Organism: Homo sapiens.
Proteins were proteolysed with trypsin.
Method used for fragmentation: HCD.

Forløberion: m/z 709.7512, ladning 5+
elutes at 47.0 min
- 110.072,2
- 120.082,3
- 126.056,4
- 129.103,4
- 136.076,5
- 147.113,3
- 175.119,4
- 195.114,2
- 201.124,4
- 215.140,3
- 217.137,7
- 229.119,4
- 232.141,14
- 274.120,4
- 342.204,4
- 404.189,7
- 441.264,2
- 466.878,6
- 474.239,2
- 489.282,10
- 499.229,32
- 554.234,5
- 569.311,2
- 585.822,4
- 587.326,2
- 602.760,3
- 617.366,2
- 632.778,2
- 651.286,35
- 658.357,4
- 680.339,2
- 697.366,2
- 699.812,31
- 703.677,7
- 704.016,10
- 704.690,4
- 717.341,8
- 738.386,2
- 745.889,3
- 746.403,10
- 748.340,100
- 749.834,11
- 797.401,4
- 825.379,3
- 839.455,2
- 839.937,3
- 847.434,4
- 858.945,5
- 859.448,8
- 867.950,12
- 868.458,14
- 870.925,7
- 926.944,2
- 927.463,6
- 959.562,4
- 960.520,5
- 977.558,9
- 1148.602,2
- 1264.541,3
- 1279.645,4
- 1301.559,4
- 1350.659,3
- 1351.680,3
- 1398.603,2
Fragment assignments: 175.119 -> y1 | 232.141 -> y2 | 404.189 -> y4 | 554.234 -> y11++ | 602.760 -> y12++ | 1301.559 -> y13 | 651.286 -> y13++ | 699.812 -> y14++ | 466.878 -> y14+++ | 748.340 -> y15++ | 499.229 -> y15+++ | 474.239 -> b4 | 587.326 -> b5 | 658.357 -> b6 | 697.366 -> b14++ | 867.950 -> b18++ | 569.311 -> b5-H2O | 738.386 -> b15-NH3++ | 858.945 -> b18-H2O++ | 859.448 -> b18-NH3++ | 217.137 -> a2 | 195.114 -> int(PP) | 215.140 -> int(TL) | 110.072 -> immonium H | 868.458 -> b18++ 13C
Assignment: MLQTLAGVNLAGHSVQGGMALPPPPHGHEGADGDGR
Chance of being right: 90%
Formula: C150H238N48O48S2
Theoretical neutral mass: 3543.7100 Da
Mass error: +2.7 ppm
Intensity explained: 64%
Bonds covered: 13 of 35
Protein match: Pre-B-cell leukemia transcription factor 3 (PBX3, P40426)
Protein positions: 7-42
Measured neutral mass: 3543.720 Da